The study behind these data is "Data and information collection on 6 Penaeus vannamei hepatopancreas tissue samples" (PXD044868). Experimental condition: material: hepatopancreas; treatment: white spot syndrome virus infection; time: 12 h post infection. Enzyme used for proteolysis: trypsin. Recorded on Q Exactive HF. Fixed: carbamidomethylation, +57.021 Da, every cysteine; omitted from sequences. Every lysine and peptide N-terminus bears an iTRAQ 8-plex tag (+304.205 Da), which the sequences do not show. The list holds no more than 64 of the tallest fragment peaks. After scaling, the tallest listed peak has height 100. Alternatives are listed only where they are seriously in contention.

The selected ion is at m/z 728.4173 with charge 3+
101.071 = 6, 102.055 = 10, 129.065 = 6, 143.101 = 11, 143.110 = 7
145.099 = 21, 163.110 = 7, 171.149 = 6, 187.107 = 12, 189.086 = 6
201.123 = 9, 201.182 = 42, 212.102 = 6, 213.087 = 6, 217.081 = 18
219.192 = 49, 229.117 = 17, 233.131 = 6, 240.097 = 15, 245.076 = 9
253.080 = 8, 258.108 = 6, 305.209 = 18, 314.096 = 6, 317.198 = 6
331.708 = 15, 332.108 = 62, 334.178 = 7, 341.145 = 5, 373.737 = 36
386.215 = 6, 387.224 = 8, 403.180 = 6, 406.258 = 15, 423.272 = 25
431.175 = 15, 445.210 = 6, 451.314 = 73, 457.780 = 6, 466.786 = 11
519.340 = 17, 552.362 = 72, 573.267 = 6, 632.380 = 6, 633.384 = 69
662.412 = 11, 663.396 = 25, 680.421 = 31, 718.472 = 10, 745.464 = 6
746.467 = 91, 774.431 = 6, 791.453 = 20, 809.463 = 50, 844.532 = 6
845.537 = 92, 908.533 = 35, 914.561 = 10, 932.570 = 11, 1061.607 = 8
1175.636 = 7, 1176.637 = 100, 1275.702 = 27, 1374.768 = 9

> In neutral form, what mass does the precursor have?
2182.230 Da, the result of (m/z minus 1.00728) times 3.

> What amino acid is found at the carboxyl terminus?
K = lysine.

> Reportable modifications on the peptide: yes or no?
Modifications to report: none.

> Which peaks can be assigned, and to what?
[(1176.637, "b8"), (845.537, "b5"), (746.467, "b4"), (451.314, "y1"), (552.362, "y2"), (633.384, "b3"), (332.108, "internal-SED"), (809.463, "y4"), (908.533, "y5"), (680.421, "y3"), (1275.702, "b9"), (663.396, "y3-NH3"), (791.453, "y4-H2O"), (305.209, "intact tag"), (217.081, "internal-SE"), (229.117, "internal-VE"), (519.340, "b2"), (431.175, "internal-VSED"), (406.258, "b1"), (331.708, "y3-H2O^2"), (240.097, "internal-EQ-H2O"), (187.107, "internal-VS"), (932.570, "b6"), (662.412, "y3-H2O"), (914.561, "b6-H2O"), (102.055, "immonium E"), (718.472, "a4"), (245.076, "internal-ED"), (201.123, "internal-VE-CO"), (1374.768, "b10"), (1061.607, "b7"), (189.086, "internal-SE-CO"), (101.071, "immonium Q"), (258.108, "internal-EQ"), (314.096, "internal-SED-H2O")]

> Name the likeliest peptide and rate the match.
TLNLVSEDVVEQTK
Chance of being right: 0.99